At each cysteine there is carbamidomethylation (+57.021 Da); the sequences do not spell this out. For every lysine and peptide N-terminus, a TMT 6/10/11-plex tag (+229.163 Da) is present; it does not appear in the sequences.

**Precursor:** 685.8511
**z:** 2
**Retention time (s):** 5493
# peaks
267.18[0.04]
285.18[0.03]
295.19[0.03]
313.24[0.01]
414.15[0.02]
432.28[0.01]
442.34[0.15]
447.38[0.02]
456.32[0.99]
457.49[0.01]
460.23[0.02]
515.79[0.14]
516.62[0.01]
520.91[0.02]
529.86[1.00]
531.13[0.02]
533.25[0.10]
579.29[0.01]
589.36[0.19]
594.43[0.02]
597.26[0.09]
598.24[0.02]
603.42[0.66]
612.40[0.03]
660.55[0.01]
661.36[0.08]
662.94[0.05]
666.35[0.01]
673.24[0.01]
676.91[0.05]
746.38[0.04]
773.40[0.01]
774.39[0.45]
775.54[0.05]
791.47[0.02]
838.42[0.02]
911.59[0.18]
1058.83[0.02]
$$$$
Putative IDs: {"TSDQIHFFF": 0.99}
PTMs: only the fixed ones; Molecular formula: C63[13C]4H92N13[15N]O17; Error: +0.5 ppm; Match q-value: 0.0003
Fragment matches: 460.23 y3+, 597.26 y4+, 838.42 y6+, 533.25 b3+, 661.36 b4+, 774.39 b5+, 911.59 b6+, 456.32 b6++, 529.86 b7++, 603.42 b8++, 295.19 y2-H2O+, 442.34 y3-H2O+, 746.38 a5+, 676.91 precursor-H2O++, 598.24 y4+ isotope, 775.54 b5+ isotope

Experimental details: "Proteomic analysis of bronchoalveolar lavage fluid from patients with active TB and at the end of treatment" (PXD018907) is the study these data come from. The origin of the sample is Homo sapiens. Sample details: material: bronchoalveolar lavage fluid supernatant; mixed groups: active TB pretreatment and end of treatment in one TMT set; extract: albumin and IgG depleted, C18 StageTip fractionated peptides; fraction: fraction 5. The digesting enzyme was trypsin. Fragment spectra were generated by CID and measured on Orbitrap Fusion Lumos. Fragment m/z values are accurate only to about 0.5.